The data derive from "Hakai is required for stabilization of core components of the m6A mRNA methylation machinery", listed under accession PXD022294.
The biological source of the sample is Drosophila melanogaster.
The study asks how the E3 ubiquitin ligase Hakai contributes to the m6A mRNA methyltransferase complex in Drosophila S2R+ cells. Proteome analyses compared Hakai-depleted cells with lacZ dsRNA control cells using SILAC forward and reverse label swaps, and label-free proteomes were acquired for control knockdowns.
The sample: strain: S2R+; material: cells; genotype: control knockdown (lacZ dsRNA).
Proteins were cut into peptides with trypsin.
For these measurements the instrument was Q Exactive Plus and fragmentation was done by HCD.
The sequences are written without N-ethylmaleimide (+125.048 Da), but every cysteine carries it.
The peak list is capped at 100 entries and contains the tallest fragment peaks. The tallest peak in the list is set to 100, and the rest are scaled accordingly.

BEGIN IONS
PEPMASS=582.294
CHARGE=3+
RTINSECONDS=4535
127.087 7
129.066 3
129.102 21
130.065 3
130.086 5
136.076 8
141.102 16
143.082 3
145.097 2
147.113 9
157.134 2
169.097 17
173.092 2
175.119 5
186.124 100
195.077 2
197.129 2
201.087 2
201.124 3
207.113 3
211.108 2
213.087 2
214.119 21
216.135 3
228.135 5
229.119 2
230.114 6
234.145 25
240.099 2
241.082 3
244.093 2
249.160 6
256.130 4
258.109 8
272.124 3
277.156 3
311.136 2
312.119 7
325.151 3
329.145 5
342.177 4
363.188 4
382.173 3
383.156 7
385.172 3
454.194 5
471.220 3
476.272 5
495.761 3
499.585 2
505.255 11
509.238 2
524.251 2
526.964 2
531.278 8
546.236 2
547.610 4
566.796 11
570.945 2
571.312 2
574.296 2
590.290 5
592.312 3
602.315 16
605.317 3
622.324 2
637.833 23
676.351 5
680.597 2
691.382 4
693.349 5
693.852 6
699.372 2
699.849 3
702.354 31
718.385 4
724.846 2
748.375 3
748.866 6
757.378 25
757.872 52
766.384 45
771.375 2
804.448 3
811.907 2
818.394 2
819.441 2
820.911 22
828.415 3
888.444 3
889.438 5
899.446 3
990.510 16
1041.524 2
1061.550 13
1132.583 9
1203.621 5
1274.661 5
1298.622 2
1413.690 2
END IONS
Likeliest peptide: NVQEAAAAGEKAELESK
Confidence: very high
Also possible: none in contention
Modified residues: none
Formula: C72H121N21O29
Intensity explained: 70%
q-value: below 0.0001
Protein: Golgin-245 (Golgin245, Q9W1R3)
Species: Drosophila melanogaster
Observed mass: 1743.860 Da
Fragment matches:
186.124  a2
757.872  y15-NH3++
766.384  y15++
702.354  y14++
234.145  y2
757.378  y15-H2O++
637.833  y13++
214.119  b2
129.102  y1-H2O
990.510  y9
602.315  y12++
1061.550  y10
566.796  y11++
1132.583  y11
147.113  y1
531.278  y10++
258.109  int. QE
230.114  int. QE-CO
693.852  y14-H2O++ isotope
693.349  y14-H2O++
676.351  y6
1203.621  y12
476.272  y4
329.145  int. QEA
130.086  y1-NH3
454.194  b4-NH3
1274.661  y13
228.135  int. VQ
342.177  b3
363.188  y3
804.448  y7
325.151  b3-NH3
605.317  y5
471.220  b4
272.124  int. EAA
216.135  y2-H2O
143.082  int. AA
495.761  y9++
129.066  int. AG
201.087  int. EA
524.251  b5-H2O
173.092  y3-H2O++
311.136  int. QEA-H2O
240.099  int. QE-H2O